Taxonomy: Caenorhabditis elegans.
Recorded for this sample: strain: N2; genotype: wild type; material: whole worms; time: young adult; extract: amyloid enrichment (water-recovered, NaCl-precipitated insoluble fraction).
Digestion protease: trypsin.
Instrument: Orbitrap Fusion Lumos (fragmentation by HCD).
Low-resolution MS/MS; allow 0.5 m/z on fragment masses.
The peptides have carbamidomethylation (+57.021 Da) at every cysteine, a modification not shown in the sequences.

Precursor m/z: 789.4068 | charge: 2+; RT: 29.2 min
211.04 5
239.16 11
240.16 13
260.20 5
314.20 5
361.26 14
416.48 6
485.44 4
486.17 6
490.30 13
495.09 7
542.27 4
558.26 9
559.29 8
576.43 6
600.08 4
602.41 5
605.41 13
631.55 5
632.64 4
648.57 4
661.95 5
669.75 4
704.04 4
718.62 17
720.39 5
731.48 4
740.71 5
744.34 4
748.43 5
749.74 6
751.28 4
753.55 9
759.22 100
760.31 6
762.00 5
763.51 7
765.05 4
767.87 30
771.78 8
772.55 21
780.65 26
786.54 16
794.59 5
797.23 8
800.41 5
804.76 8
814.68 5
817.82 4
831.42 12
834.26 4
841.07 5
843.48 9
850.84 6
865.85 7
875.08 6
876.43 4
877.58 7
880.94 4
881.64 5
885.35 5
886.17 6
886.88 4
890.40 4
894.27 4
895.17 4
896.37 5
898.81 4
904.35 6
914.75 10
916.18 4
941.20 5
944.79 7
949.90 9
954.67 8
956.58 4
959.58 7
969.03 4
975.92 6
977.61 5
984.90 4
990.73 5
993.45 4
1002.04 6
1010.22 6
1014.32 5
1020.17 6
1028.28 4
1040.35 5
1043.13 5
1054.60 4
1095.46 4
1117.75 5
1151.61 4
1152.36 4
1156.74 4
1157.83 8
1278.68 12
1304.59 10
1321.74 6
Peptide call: QKGFDK[Carbamyl]IIDEWR (85%)
Formula: C71H108N20O21
Calculated monoisotopic mass: 1576.7998 Da
Error: -0.5 ppm
Bonds covered: 9 of 11
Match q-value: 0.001
From protein: Myosin-4 (unc-54, P02566)
Organism: Caenorhabditis elegans
Neutral mass: 1576.799 Da
Residues whose order the peaks leave open: Q1-K2, W11-R12
Peak annotations: 361.26 [y2+]; 490.30 [y3+]; 605.41 [y4+]; 718.62 [y5+]; 831.42 [y6+]; 1117.75 [y8+]; 1321.74 [y10+]; 314.20 [b3+]; 576.43 [b5+]; 1304.59 [y10-NH3+]; 239.16 [b2-H2O+]; 240.16 [b2-NH3+]; 558.26 [b5-H2O+]; 843.48 [b7-NH3+]; 956.58 [b8-NH3+]; 780.65 [prec-H2O++]